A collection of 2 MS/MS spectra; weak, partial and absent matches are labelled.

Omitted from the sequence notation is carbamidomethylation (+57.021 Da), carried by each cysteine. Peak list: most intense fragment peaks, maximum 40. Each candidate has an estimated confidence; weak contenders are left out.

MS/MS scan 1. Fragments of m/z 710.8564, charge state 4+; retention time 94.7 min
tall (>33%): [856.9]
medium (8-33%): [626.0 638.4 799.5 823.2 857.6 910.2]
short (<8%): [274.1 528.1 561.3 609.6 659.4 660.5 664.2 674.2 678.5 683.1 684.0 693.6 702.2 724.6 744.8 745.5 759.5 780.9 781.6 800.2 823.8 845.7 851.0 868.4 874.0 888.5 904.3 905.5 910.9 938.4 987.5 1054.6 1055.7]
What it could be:
  ICTAYELDGKEITEYPANLDQLKR (very strong, 99%)
Calculated mass: 2839.4062 Da
Intensity explained: 49%
Stretches of unproven order: I1-C2, T3-A4, Y5-D8, G9-K10, E11-I12, T13-Y15, P16-L19, D20-R24
Annotated peaks:
  659.4 y5
  1054.6 y9
  724.6 y12^2 +TEY
  845.7 y14^2 +EI
  626.0 y16^3 +GK
  799.5 y20^3
  856.9 y22^3 +TA
  274.1 b2 +IC
  823.2 y21^3 or a7
  1055.7 y9 isotope

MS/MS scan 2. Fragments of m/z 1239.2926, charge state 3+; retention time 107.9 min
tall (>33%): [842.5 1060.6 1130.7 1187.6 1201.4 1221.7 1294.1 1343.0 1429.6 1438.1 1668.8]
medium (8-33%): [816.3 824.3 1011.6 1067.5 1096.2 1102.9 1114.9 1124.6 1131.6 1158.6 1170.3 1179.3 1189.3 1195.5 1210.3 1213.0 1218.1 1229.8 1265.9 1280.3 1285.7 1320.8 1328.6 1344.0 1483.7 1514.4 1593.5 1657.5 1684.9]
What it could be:
  DKHPDADKLSVLNVNVGNDTLQIVCGAPNVEAGQK (weak, 60%)
  other (weak, 40%)
Annotated peaks:
  842.5 y8
  1130.7 y11 +CGA
  1229.8 y12 +V
  1343.0 y13 +I
  1684.9 y16 +TLQ
  1668.8 y32^2
  1158.6 y33^3 +H
  1201.4 y34^3 +K
  1187.6 b22^2
  1294.1 b24^2 +IV
  1438.1 b27^2 +CGA
  1657.5 b31^2
  1114.9 b21-H2O^2
  1131.6 y11 isotope
  1344.0 y13 isotope

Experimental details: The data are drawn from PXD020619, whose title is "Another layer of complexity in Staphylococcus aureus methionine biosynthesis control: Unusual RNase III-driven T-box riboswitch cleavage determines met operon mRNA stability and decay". The biological material was derived from Staphylococcus aureus subsp. aureus str. Newman. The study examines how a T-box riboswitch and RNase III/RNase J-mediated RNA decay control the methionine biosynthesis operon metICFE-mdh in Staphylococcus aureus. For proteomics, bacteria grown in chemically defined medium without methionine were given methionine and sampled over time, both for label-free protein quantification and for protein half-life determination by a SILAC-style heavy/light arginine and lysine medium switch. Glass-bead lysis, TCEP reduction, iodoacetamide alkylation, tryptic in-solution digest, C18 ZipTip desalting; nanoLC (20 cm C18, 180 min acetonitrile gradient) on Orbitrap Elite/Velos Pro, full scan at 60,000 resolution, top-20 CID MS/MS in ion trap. Peptides were produced with trypsin as the protease. Precursors were fragmented using CID. The fragment scans are low resolution (about ±0.5 m/z).